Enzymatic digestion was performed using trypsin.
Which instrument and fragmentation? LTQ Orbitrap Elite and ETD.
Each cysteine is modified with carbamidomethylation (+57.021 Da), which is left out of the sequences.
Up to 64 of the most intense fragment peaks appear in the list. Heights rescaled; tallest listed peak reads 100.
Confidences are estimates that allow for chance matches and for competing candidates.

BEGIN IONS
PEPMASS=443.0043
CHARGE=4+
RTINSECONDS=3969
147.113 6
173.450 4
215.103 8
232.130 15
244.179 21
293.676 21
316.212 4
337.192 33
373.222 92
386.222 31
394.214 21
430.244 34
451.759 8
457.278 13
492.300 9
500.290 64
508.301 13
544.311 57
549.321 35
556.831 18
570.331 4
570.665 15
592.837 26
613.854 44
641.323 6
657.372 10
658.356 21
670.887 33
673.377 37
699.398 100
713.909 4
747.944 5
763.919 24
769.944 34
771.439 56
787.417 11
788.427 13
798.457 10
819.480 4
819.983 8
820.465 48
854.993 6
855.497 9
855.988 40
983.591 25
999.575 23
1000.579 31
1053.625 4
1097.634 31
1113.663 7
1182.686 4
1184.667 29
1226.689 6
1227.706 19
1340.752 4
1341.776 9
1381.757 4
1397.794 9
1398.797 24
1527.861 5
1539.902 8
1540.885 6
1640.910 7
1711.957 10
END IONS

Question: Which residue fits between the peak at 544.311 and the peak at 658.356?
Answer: A gap of 114.045 fits asparagine (N), residue mass 114.043.

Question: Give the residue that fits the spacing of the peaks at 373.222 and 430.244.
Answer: They sit 57.022 apart, and that matches glycine (G) (residue mass 57.021).

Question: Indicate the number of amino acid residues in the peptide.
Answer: It contains 16 residues.

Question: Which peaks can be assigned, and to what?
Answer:
y1: 147.113
z2: 244.179
z3: 373.222
z4: 430.244
z5²⁺: 293.676
z6: 673.377
z6²⁺: 337.192
z7: 787.417
z7²⁺: 394.214
z9: 999.575
z9²⁺: 500.290
z10²⁺: 556.831
z11²⁺: 613.854
z12²⁺: 657.372
z14²⁺: 769.944
z15²⁺: 819.480
c2: 232.130
c4: 457.278
c5: 544.311
c6: 658.356
c7: 771.439
c7²⁺: 386.222
c9: 983.591
c9²⁺: 492.300
c10: 1097.634
c10²⁺: 549.321
c11: 1184.667
c11²⁺: 592.837
c12²⁺: 670.887
c13: 1397.794
c13²⁺: 699.398
c14²⁺: 763.919
c15²⁺: 820.465
z7+H: 788.427
z9+H: 1000.579
z10+H: 1113.663
z11+H: 1227.706

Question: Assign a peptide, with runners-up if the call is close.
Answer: DVKPSNILVNSRGEIK, probability 99%

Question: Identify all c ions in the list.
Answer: c2, c4, c5, c6, c7, c9, c10, c11, c12, c13, c14 and c15.

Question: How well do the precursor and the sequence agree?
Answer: m/z (calc) = 443.0034; error = +2.1 ppm.